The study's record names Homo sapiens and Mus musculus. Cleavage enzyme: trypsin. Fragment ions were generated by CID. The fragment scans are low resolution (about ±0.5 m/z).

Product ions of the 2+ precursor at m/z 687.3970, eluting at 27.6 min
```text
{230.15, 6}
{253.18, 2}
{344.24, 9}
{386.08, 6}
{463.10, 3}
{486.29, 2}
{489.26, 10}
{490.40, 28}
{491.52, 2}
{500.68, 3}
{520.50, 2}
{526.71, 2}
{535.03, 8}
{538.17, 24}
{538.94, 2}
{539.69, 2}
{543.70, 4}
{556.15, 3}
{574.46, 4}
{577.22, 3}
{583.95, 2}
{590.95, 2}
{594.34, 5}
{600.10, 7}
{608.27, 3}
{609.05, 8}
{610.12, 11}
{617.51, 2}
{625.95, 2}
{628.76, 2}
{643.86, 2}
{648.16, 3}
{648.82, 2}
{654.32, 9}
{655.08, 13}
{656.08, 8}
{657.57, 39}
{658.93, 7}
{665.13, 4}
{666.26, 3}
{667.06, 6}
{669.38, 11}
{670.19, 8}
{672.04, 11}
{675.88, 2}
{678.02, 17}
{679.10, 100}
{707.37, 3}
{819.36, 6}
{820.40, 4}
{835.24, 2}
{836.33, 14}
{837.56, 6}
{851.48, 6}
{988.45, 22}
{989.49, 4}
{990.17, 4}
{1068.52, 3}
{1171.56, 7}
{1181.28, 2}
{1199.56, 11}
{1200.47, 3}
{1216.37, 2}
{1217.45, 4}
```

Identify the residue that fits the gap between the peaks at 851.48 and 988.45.
Spacing 136.97 -> histidine (H), residue mass 137.06.

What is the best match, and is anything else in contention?
(tmt)-RHALEYSLR - 99%

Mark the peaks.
[(538.17, "y4"), (851.48, "y7"), (988.45, "y8"), (386.08, "b1"), (594.34, "b3"), (707.37, "b4"), (836.33, "b5"), (1199.56, "b8"), (577.22, "b3-NH3"), (819.36, "b5-NH3"), (1068.52, "b7-H2O"), (1171.56, "a8"), (679.10, "p-NH3++"), (820.40, "b5-NH3 M+1"), (989.49, "y8 M+1"), (1200.47, "b8 M+1")]

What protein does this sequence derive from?
Limbic system-associated membrane protein (Lsamp, Q8BLK3, Mus musculus), residues 89 to 97.